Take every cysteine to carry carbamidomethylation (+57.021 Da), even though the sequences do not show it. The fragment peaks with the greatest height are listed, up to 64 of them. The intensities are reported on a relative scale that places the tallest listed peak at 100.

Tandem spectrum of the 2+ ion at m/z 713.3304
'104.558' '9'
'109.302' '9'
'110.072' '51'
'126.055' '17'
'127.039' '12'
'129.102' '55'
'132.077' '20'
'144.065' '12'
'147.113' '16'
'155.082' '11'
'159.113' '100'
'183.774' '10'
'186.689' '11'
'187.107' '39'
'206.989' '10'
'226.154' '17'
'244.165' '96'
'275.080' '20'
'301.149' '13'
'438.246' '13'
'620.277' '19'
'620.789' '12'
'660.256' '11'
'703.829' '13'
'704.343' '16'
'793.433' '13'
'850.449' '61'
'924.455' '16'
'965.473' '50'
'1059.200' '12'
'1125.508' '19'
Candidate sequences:
* SVNCDGGGGALGHPK, probability 99%
Formula: C57H92N20O21S
Mass error: -0.3 ppm
Bonds covered: 8 of 14
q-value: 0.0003
Protein's organism: Nematostella vectensis
Measured neutral mass: 1424.646 Da
Order not shown by the fragments: S1-V2, G7-L11, G12-H13
Interpreted peaks: [(147.11, "y1"), (244.17, "y2"), (438.25, "y4"), (793.43, "y9"), (850.45, "y10"), (965.47, "y11"), (1125.51, "y12"), (620.28, "y13++"), (187.11, "b2"), (301.15, "b3"), (129.10, "y1-H2O"), (226.15, "y2-H2O"), (159.11, "a2"), (275.08, "internal NC"), (110.07, "imm. H")]

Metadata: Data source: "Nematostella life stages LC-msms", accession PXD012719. Origin (species): Nematostella vectensis. Proteolysis was carried out with trypsin. Analysis was carried out on Q Exactive. Fragments with a clear isotope pattern were recalculated as singly charged ions.